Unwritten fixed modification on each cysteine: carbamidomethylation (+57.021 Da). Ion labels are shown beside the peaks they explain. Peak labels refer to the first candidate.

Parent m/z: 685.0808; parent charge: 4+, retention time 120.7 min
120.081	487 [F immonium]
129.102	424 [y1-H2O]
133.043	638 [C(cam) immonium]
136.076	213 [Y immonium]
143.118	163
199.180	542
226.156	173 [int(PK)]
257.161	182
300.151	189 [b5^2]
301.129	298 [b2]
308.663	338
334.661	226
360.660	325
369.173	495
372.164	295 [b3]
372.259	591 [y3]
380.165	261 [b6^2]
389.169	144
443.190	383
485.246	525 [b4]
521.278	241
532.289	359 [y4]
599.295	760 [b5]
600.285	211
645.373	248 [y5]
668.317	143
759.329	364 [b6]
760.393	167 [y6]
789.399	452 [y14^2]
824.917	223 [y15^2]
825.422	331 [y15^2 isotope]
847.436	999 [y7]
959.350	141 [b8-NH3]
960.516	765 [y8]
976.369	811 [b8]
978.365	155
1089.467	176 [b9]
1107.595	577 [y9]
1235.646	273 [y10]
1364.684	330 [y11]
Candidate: HYALNCCGLAGGVEQFISDICPKK (almost certain, 99%)
Modified residues: only the fixed ones
Theoretical neutral mass: 2736.2822 Da
Explained intensity: 76%
Cleavages seen: 17 of 23
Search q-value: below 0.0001
Organism: Homo sapiens
Specificity: one end was not made by the enzyme
Residues whose order the peaks leave open: H1-Y2, C7-G8, G11-V13, P22-K24

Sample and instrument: The sample derives from Homo sapiens. The study compares the secreted proteome of human bone marrow mesenchymal stromal cells with that of leukocyte- and platelet-rich fibrin, an established growth-factor therapy, in the context of wound healing and regeneration. Conditioned media from three donors per group were analysed by label-free quantitative proteomics, with an additional pooled sample per group. The sample: material: L-PRF conditioned medium; extract: conditioned medium, 3 kDa ultrafiltration. The proteins were cleaved with trypsin. MS/MS on LTQ Orbitrap Elite, fragmentation by HCD.